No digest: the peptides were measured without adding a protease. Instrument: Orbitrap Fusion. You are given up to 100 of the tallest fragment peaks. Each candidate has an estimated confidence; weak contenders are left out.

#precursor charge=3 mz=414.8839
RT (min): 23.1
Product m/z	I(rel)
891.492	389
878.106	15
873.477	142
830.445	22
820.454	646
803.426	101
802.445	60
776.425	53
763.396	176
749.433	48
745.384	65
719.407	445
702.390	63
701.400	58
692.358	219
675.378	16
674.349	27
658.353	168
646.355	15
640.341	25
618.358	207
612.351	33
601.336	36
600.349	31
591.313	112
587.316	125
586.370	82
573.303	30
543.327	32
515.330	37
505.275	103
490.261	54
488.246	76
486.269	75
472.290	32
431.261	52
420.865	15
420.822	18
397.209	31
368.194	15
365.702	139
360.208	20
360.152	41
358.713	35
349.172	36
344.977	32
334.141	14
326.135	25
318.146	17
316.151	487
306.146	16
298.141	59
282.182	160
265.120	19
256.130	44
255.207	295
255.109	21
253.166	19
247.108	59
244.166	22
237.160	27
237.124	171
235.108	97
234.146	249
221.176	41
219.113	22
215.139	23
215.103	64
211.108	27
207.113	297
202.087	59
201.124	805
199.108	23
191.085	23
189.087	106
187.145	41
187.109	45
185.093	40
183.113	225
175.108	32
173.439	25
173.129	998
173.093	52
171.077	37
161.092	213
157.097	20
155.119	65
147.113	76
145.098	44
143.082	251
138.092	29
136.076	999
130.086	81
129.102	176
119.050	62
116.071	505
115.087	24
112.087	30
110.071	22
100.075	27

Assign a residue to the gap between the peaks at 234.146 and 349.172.
The gap amounts to 115.026; the matching residue is aspartate (D) at residue mass 115.027.

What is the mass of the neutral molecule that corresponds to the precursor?
Applying (m/z − 1.00728) × 3 yields 1241.630 Da.

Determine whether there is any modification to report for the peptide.
Negative.

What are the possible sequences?
STYATTIRDSK
Confidence in the match: 99%

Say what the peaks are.
147.113 [y1]; 234.146 [y2]; 349.172 [y3]; 505.275 [y4]; 618.358 [y5]; 719.407 [y6]; 360.208 [y6++]; 820.454 [y7]; 891.492 [y8]; 189.087 [b2]; 129.102 [y1-H2O]; 130.086 [y1-NH3]; 488.246 [y4-NH3]; 600.349 [y5-H2O]; 601.336 [y5-NH3]; 701.400 [y6-H2O]; 802.445 [y7-H2O]; 803.426 [y7-NH3]; 873.477 [y8-H2O]; 171.077 [b2-H2O]; 334.141 [b3-H2O]; 161.092 [a2]; 472.290 [internal-TTIR]; 486.269 [internal-TIRD]; 112.087 [imm(R-NH3)]; 136.076 [imm(Y)]

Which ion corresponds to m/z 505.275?
At m/z 505.275: y4, corresponding to the last 4 residues (RDSK), charge 1+.

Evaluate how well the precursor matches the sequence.
The m/z calculates to 414.8823, so the error is +3.8 ppm.

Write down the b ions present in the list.
b2.